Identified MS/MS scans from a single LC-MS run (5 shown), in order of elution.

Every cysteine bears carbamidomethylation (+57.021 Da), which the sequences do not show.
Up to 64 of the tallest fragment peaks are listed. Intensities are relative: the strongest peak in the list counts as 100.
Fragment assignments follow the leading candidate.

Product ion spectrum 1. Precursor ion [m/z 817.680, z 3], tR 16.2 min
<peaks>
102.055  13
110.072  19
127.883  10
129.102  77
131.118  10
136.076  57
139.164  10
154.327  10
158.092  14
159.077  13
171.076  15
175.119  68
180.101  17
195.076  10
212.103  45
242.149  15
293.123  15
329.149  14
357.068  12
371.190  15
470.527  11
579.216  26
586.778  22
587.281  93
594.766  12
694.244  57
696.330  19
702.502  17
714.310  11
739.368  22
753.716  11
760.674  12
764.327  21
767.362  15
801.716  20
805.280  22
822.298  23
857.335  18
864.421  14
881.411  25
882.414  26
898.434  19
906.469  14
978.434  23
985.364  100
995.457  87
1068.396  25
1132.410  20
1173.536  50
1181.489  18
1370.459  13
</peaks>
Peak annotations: immonium E 102.055; immonium Y 136.076; y1-NH3 158.092; int(SA) 159.077; y1 175.119; int(NP) 212.103; y4 579.216; b11-H2O^2 594.766; y5 694.244; b6 696.330; a7 739.368; b7 767.362; y6-NH3 805.280; y6 822.298; b8 881.411; b8+i 882.414; b9-NH3 978.434; y7 985.364; b9 995.457; y8-CH4SO 1068.396; y8 1132.410; y9-CH4SO 1181.489
Best hit: YRTTSSANNPNLM(ox)YQDECDR - almost certain
Matched intensity: 55%

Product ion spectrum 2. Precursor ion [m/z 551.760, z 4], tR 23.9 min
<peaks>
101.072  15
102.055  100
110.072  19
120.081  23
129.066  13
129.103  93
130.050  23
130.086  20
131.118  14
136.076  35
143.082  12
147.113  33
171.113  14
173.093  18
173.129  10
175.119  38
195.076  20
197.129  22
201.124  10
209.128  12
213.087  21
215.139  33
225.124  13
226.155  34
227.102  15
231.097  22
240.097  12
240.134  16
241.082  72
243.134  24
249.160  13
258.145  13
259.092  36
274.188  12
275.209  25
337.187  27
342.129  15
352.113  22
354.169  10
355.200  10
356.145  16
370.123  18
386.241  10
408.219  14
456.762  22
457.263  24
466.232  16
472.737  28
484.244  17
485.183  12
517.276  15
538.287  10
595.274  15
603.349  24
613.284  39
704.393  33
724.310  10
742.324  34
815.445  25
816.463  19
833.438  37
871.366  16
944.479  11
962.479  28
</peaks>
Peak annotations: immonium Q 101.072; immonium E 102.055; y1-H2O 129.103; y1-NH3 130.086; y1 147.113; b2-NH3 209.128; b2 226.155; y4-NH3^2 258.145; y2 275.209; b3-H2O 337.187; b3 355.200; int(PEE) 356.145; y3-H2O 386.241; y7-H2O^2 408.219; b4-H2O 466.232; y8-H2O^2 472.737; b4 484.244; y9^2 538.287; b5-H2O 595.274; y5 603.349; b5 613.284; y6 704.393; b6-H2O 724.310; b6 742.324; y7 833.438; b7 871.366; y8-H2O 944.479; y8 962.479
Best hit: KPEEEEEEELEETAQEKK - almost certain
Matched intensity: 50%

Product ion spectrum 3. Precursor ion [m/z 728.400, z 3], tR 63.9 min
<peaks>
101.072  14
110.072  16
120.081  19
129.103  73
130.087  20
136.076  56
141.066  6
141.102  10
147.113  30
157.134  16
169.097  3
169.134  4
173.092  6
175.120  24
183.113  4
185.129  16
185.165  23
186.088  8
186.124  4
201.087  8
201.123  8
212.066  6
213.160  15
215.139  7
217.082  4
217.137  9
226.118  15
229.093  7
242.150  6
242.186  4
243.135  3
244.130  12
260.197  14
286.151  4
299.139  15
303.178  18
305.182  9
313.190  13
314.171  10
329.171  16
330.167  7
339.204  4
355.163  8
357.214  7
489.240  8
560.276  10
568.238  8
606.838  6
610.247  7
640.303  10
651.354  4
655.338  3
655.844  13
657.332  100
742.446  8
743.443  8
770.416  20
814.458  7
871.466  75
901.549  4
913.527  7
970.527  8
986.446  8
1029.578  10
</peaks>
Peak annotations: immonium Q 101.072; y1 175.120; b2-H2O 226.118; b2 244.130; y2-NH3 286.151; y2 303.178; y6^2 329.171; int(SEL) 330.167; b3-H2O 339.204; int(PAGE) 355.163; b3 357.214; y4 489.240; y5 560.276; b11^2 606.838; y6-NH3 640.303; y6 657.332; y7 770.416; b7 814.458; y8 871.466; b8 913.527; y9 970.527
Best hit: DKLKSELVANNVTLPAGEQR selected as M+1 - highly likely
Matched intensity: 42%

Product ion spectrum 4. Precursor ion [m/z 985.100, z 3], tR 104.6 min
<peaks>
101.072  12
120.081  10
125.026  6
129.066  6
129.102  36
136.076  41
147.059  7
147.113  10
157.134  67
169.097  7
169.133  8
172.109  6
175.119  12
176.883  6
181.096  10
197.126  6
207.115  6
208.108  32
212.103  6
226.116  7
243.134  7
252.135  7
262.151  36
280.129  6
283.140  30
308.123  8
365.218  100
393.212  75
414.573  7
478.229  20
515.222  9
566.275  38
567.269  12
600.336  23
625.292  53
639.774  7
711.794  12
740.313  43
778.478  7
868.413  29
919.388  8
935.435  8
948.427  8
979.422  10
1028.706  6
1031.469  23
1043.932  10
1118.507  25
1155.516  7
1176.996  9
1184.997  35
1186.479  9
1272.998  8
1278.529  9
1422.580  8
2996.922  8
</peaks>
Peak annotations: immonium Q 101.072; immonium F 120.081; immonium Y 136.076; int(PA) 169.097; y1 175.119; int(LE) 243.134; y2 262.151; int(PGQ) 283.140; int(SYG) 308.123; y4 478.229; b5-H2O 566.275; b5-NH3 567.269; y5 625.292; y10^2 639.774; y12^2 711.794; y6 740.313; y7 868.413; b9-H2O 935.435; y8 1031.469; y18^2 1043.932; y9 1118.507; b11-H2O 1155.516; y21^2 1184.997; y10 1278.529; y12 1422.580
Best hit: (carb)-QPAIMPGQSYGLEDGSCSYKDFSESR selected as M+1 - highly likely
Matched intensity: 49%

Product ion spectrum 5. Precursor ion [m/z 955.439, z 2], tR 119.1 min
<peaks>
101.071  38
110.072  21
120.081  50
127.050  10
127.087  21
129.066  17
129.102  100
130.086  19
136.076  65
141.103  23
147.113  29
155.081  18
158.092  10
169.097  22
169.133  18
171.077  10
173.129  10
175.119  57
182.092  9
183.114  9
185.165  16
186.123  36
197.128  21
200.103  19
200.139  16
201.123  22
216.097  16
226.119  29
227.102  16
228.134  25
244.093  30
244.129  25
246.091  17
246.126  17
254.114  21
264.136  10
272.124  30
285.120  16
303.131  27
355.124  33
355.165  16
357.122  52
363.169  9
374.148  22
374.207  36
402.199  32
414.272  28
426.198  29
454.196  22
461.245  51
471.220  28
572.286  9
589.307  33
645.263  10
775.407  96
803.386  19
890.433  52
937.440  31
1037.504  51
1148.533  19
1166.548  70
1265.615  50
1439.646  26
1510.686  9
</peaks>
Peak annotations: immonium Q 101.071; immonium F 120.081; y1-NH3 158.092; y1 175.119; int(SVQS) 402.199; y4 461.245; y5-NH3 572.286; y5 589.307; b6 645.263; y7 775.407; y8 890.433; y9 1037.504; y10-H2O 1148.533; y10 1166.548; y11 1265.615
Best hit: (carb)-N(deam)GVQAMVEFDSVQSAQR - highly likely; alternatively (carb)-NGVQ(deam)AMVEFDSVQSAQR - less likely
Matched intensity: 35%

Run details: Organism: Homo sapiens. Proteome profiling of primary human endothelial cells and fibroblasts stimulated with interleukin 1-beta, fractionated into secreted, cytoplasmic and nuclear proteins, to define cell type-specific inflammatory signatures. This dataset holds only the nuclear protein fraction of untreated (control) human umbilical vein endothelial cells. Experimental condition: strain: primary human umbilical vein endothelial cells (HUVEC); material: cells; extract: nuclear protein fraction; treatment: untreated control; method: Q Exactive, data-dependent label-free. Peptides were produced with trypsin as the protease. The fragments were produced by HCD.